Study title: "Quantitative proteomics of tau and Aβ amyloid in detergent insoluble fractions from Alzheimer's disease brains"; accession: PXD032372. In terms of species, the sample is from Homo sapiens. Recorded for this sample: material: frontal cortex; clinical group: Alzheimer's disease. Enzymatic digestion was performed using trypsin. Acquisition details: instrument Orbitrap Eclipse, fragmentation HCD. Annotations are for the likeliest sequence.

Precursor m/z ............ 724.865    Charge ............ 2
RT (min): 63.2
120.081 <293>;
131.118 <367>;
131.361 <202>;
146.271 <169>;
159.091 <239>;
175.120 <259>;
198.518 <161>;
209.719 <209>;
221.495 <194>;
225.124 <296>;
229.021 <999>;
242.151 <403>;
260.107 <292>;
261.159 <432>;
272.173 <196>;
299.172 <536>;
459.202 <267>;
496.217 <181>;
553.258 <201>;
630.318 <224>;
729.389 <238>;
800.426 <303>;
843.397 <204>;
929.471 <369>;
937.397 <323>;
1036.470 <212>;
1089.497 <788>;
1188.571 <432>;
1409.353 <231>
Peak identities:
175.12	y1 +R
272.17	y2 +P
630.32	y5 +QET
729.39	y6 +V
800.43	y7 +A
929.47	y8 +E
1089.50	y9 +C[+57.0215]
1188.57	y10 +V
261.16	b2 +LF
299.17	int(AVQ)
120.08	Imm-F
Best match: LFVC[+57.0215]EAVQETPR (99%)
Modifications: carbamidomethylation on C4; Monoisotopic mass: 1447.7129 Da; Matched intensity: 44%; Cleavages seen: 8 of 11; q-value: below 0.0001; Protein match: Intraflagellar transport protein 140 homolog (IFT140, Q96RY7); Residues: 660-671; Species: Homo sapiens; Order not shown by the fragments: L1-F2, Q8-T10